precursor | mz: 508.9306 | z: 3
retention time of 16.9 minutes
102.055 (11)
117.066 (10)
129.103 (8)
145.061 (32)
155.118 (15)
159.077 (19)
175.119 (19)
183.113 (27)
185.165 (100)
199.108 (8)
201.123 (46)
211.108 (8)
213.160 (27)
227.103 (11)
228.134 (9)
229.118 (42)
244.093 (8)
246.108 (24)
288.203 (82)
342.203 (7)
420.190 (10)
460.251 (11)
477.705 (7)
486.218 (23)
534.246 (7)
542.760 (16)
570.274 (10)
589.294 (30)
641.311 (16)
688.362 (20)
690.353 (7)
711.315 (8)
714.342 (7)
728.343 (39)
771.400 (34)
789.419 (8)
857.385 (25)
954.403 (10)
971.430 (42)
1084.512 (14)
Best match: LVEVINESANH(+57.02)SR
Posterior probability: 70%
Could also be: other (prob. 30%)
Observed mass: 1523.770 Da
Labelled peaks: 102.055 [E immonium], 159.077 [internal SA], 175.119 [y1], 185.165 [a2], 201.123 [internal VE-CO], 211.108 [internal VE-H2O], 213.160 [b2], 228.134 [internal IN], 229.118 [internal VE], 244.093 [internal NE], 342.203 [b3], 420.190 [y7-H2O^2], 477.705 [y8-NH3^2], 486.218 [y8^2], 534.246 [y9-NH3^2], 542.760 [y9^2], 570.274 [y4], 641.311 [y5], 711.315 [y6-NH3], 728.343 [y6], 857.385 [y7], 954.403 [y8-NH3], 971.430 [y8], 1084.512 [y9]

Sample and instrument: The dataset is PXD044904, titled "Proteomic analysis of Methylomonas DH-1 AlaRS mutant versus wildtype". Taxon: Methylomonas sp. Recorded for this sample: strain: DH-1; material: cells; medium: nitrate mineral salts medium with 20% methane. Digestion protease: trypsin. Spectra were recorded on Q Exactive Plus using HCD fragmentation.